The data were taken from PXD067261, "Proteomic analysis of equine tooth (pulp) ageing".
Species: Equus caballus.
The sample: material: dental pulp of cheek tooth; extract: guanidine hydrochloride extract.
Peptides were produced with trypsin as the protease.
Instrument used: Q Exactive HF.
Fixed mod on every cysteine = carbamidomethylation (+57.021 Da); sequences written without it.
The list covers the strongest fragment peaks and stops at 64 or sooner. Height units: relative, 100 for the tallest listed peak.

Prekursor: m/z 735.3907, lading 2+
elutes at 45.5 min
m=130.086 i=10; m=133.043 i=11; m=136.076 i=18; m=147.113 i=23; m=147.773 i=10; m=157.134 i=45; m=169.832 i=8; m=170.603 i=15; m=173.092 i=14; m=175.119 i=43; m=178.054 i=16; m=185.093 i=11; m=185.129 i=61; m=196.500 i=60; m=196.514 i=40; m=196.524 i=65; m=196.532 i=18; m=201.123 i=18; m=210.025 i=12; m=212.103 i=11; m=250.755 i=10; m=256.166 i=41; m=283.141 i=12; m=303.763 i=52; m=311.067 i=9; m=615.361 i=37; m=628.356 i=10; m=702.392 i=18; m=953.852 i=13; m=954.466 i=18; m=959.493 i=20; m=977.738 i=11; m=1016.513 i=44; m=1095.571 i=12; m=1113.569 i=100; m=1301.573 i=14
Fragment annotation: y1 +R = 175.119, y5 = 615.361, y6 +S = 702.392, y9 +GAE = 959.493, y10 +G = 1016.513, y11 +P = 1113.569, b2 +AL = 185.129, b3 +A = 256.166, a2 = 157.134, internal AT = 173.092, internal SP = 185.093, internal PGG = 212.103, internal PGGA = 283.141
Candidate sequences: {"ALATPGGAESPPVFR": "near certain, 99%"}
Modifications: none | Formula: C66H104N18O20 | Calculated mass: 1468.7674 Da | Matched intensity: 49% | Bond coverage: 8 of 14 | Protein match: KN motif and ankyrin repeat domain-containing protein 2 (KANK2, A0A3Q2L1H9) | Location: 332-346 | Protein's organism: Equus caballus | Observed mass: 1468.767 Da | Stretches of unproven order: A1-L2, G7-E9, P11-F14